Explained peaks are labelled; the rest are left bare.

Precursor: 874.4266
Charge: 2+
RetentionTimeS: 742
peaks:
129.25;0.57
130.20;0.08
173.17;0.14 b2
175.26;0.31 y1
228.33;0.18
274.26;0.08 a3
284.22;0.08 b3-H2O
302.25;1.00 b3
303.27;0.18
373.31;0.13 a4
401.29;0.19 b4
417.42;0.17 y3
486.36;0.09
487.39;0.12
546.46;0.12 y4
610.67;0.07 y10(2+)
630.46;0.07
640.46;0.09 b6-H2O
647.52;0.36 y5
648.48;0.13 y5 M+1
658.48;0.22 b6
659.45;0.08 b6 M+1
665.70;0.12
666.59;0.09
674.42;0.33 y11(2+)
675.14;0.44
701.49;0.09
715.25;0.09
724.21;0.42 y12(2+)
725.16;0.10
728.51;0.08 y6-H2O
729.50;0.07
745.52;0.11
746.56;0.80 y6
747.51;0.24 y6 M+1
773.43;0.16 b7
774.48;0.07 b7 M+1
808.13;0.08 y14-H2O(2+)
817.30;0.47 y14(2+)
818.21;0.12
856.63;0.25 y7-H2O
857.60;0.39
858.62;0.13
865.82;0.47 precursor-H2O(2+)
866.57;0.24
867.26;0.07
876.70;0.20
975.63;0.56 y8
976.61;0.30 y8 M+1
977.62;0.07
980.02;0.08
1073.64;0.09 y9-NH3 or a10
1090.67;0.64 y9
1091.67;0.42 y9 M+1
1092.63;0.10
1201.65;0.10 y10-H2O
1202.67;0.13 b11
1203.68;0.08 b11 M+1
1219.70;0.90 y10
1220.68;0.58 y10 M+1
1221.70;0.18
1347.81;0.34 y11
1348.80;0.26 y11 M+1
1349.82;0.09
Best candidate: DGEVKEDTQVTENKR
Chance of being right: 99%
Modified residues: none
Error: +0.1 ppm
Explained intensity: 73%
Bonds covered: 12 of 14
Taxon: Exaiptasia diaphana
Observed mass: 1746.839 Da
Stretches of unproven order: T8-Q9, N13-K14

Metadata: The biological material was derived from Exaiptasia diaphana. Recorded for this sample: material: host tissue fraction (symbionts removed). Protease for the digest: trypsin. Fragment spectra were generated by HCD and measured on Orbitrap Fusion Lumos. Fragment m/z values are accurate only to about 0.5.